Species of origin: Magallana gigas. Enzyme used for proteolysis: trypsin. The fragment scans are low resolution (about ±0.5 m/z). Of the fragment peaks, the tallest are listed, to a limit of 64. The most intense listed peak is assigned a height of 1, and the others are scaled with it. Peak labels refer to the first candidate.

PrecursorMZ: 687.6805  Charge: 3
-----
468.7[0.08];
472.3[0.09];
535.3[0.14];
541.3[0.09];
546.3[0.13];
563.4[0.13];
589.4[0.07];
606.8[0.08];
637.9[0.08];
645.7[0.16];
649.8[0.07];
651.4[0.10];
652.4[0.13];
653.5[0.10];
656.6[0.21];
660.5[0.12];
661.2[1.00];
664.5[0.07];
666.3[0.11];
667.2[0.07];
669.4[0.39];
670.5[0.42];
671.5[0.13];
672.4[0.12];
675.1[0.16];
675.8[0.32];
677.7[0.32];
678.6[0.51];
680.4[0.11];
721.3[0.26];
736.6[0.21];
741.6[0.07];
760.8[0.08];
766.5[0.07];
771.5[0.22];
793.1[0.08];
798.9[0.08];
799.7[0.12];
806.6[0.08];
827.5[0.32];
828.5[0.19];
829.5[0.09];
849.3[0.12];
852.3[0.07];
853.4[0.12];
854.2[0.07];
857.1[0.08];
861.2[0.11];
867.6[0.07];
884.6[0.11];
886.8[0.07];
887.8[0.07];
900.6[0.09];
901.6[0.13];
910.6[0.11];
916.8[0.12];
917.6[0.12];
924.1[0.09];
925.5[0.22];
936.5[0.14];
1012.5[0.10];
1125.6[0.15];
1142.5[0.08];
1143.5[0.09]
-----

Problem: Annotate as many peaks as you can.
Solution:
535.3  y(5)
664.5  y(6) +E
721.3  y(7) +G
849.3  y(8) +Q
936.5  y(9) +S
468.7  y(9)++
589.4  y(11)++ +QI
645.7  y(12)++ +L
760.8  y(14)++ +MV
861.2  y(16)++ +AE
910.6  y(17)++ +V
541.3  b(5)
771.5  b(7) +MV
884.6  b(8) +L
1012.5  b(9) +Q
1125.6  b(10) +I
563.4  b(10)++
606.8  b(11)++ +S
900.6  b(17)++
867.6  b(8)-NH3

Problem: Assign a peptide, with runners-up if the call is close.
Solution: LQVAEMVLQISQGEGSESR
Assignment confidence: 0.99

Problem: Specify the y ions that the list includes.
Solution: y5, y6, y7, y8, y9, y11, y12, y14, y16 and y17.

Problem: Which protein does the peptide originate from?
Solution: Vacuolar protein sorting-associated protein 13A (A0A8W8JIM8), residues 954 to 972 (not unique: other genes encoding it, 4).